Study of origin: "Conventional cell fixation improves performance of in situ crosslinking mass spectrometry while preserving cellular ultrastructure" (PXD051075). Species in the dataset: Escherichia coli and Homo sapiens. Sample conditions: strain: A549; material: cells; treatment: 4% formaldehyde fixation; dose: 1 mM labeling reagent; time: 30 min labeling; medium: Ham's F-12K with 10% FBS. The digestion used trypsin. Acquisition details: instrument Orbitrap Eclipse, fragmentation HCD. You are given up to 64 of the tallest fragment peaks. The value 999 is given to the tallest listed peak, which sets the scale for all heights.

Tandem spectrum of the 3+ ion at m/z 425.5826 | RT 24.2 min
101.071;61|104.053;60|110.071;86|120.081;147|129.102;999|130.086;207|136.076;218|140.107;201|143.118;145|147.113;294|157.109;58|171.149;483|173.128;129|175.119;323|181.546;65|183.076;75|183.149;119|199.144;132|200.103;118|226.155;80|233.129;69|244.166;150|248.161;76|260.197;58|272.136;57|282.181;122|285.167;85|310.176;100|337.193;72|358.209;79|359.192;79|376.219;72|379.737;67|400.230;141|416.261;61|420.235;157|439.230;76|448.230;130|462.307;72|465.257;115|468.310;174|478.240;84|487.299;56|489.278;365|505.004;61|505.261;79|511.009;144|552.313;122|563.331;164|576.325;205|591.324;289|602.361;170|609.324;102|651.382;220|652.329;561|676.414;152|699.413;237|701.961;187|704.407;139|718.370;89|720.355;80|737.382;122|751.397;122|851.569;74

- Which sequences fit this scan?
  RQYKPLSLNR (prob. 99%)

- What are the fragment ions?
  {"175.119": "y1", "489.278": "y4", "602.361": "y5", "699.413": "y6", "285.167": "b2", "448.230": "b3", "576.325": "b4", "337.193": "b5++", "157.109": "y1-H2O", "272.136": "y2-NH3", "420.235": "a3", "101.071": "imm(Q)", "136.076": "imm(Y)"}
Probable co-eluting peptide: VVFEQTK, charge 2, m/z 425.74; its peaks: y1 147.113, b2 199.144, y2 248.161, y3 376.219, y4 505.261, y5 652.329, y6 751.397